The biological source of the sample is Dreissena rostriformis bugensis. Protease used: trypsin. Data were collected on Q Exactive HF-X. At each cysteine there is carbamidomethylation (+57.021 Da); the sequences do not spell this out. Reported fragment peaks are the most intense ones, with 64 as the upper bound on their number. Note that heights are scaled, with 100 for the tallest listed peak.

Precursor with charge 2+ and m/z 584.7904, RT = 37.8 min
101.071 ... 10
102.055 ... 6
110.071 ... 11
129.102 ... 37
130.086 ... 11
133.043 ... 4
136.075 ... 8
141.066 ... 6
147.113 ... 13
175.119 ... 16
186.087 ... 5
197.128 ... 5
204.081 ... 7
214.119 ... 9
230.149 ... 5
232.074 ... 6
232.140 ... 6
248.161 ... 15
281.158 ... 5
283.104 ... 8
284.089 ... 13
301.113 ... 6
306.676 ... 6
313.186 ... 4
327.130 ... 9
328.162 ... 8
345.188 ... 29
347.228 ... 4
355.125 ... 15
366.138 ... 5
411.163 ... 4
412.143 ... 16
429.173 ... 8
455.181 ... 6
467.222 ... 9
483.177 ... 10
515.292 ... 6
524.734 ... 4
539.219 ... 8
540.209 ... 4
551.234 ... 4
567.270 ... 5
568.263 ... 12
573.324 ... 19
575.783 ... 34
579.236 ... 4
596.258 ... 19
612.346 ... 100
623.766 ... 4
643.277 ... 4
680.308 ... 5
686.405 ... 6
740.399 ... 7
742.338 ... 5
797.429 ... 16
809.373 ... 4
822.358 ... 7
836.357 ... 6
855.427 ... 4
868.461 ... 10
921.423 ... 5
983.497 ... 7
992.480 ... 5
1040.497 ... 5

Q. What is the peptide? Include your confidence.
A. CANHLPEVTK, probability 0.99

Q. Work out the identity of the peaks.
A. y1 +K = 147.113 | y2 +T = 248.161 | y3 +V = 347.228 | y5 +PE = 573.324 | y6 +L = 686.405 | b2 +CA = 232.074 | b4 +NH = 483.177 | b5 +L = 596.258 | b7 +PE = 822.358 | b8 +V = 921.423 | y1-H2O = 129.102 | y1-NH3 = 130.086 | y2-H2O = 230.149 | b5-NH3 = 579.236 | a1 = 133.043 | a2 = 204.081 | a4 = 455.181 | a5 = 568.263 | precursor-H2O(2+) = 575.783 | imm. E = 102.055 | imm. H = 110.071

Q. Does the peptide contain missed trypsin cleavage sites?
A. No missed cleavages.